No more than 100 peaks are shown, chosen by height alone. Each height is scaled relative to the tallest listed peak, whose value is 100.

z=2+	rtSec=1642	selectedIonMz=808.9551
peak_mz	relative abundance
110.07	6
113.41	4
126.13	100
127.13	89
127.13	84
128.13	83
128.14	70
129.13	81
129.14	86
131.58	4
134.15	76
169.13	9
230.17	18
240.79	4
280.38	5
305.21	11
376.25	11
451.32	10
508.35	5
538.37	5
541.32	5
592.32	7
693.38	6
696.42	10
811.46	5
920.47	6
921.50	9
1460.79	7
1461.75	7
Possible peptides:
#1 [TMTpro]-ATDTLDSTGK[TMTpro] (confidence 0.99)
Molecular formula: C56[13C]14H119N13[15N]4O25
Error: +2.6 ppm
Matched intensity: 90%
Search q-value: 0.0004
Precursor neutral mass: 1615.896 Da
Order taken from the database: T2-D3, S7-T8
Assigned peaks: 451.32: y1, 508.35: y2, 696.42: y4, 811.46: y5, 376.25: b1, 592.32: b3, 693.38: b4, 921.50: b6, 305.21: cleaved tag, 126.13: reporter ion, 127.13: reporter ion, 127.13: reporter ion, 128.13: reporter ion, 128.14: reporter ion, 129.13: reporter ion, 129.14: reporter ion, 134.15: reporter ion

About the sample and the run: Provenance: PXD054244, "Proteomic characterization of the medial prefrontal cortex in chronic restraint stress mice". Sample species: Mus musculus. The digest was prepared with trypsin. Instrument for these spectra: Orbitrap Fusion Lumos.